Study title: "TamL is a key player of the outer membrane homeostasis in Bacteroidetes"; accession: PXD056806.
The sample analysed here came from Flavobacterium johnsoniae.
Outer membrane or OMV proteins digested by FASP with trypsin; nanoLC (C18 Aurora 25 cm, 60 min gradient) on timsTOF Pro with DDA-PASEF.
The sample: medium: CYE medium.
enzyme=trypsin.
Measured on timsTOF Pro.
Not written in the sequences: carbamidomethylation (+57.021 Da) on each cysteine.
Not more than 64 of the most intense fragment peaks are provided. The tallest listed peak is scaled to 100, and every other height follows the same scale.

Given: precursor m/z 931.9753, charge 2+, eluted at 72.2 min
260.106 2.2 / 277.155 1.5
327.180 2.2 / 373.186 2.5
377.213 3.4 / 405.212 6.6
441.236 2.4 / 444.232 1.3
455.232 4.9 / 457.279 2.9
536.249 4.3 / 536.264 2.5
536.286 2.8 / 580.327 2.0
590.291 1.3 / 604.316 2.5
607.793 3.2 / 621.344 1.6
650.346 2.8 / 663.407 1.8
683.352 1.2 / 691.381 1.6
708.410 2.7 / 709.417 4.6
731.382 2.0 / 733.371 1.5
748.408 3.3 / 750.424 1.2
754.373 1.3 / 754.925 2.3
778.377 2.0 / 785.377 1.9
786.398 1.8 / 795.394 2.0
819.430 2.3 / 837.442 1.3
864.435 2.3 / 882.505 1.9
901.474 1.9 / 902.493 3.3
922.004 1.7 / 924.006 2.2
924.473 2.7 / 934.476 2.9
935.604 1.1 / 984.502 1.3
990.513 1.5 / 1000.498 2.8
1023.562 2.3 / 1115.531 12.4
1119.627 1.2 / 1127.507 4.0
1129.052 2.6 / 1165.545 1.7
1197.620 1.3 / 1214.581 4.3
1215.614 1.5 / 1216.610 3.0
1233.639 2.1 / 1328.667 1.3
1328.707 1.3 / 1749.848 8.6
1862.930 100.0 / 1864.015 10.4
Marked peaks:
mz,ion
708.410,y5
837.442,y6
1000.498,y7
1115.531,y8
1214.581,y9
1749.848,y13
277.155,b2
405.212,b3
536.249,b4
748.408,b6
691.381,y5-NH3
819.430,y6-H2O
785.377,y12-NH3++
731.382,b6-NH3
754.373,b12-H2O++
377.213,a3
1862.930,precursor
Top hit: LYQMIVDYEKELYR
ID confidence: 99%
Modifications: none | Formula: C86H131N19O25S | Precursor error: +4.1 ppm | Matched intensity: 59% | From protein: Outer membrane protein-like protein (Fjoh_3070, A5FFD1) | Protein positions: 402-415 | Neutral mass: 1861.936 Da | Order not shown by the fragments: K10-R14